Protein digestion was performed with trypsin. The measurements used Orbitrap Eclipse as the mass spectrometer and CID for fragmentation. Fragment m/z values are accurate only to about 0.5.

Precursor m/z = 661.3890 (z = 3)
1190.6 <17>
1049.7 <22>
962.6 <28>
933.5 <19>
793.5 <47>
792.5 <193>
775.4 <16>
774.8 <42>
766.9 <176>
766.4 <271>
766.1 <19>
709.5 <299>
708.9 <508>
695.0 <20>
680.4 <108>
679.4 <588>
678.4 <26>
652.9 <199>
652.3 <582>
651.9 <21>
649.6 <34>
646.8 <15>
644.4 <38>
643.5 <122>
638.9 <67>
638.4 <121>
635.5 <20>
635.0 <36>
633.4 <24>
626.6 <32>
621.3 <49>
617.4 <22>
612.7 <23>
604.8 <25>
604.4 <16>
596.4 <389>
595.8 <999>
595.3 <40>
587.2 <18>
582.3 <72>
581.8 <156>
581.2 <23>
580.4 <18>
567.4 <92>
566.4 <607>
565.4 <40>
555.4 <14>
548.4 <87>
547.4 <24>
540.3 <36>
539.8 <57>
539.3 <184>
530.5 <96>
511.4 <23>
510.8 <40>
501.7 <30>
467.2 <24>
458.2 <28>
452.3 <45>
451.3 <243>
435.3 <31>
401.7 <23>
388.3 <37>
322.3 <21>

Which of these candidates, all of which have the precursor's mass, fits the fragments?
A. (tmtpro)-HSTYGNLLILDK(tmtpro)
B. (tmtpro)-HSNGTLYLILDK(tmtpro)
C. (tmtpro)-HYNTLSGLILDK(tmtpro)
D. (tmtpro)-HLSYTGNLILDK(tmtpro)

Chosen: C ((tmtpro)-HYNTLSGLILDK(tmtpro)). b and y ions with a match: 12 for A, 14 for B, 16 for C and 12 for D.

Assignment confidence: 0.99
Annotation:
451.3  y1
452.3  y1 13C
510.8  b6²⁺
530.5  b7-H2O²⁺
539.3  b7²⁺
548.4  y2-H2O
566.4  y2
567.4  y2 13C
581.8  y8²⁺
595.8  b8²⁺
643.5  b9-H2O²⁺
652.3  b9²⁺
679.4  y3
680.4  y3 13C
708.9  b10²⁺
766.4  b11²⁺
792.5  y4
793.5  y4 13C
933.5  b5
962.6  y6
1049.7  y7
1190.6  b8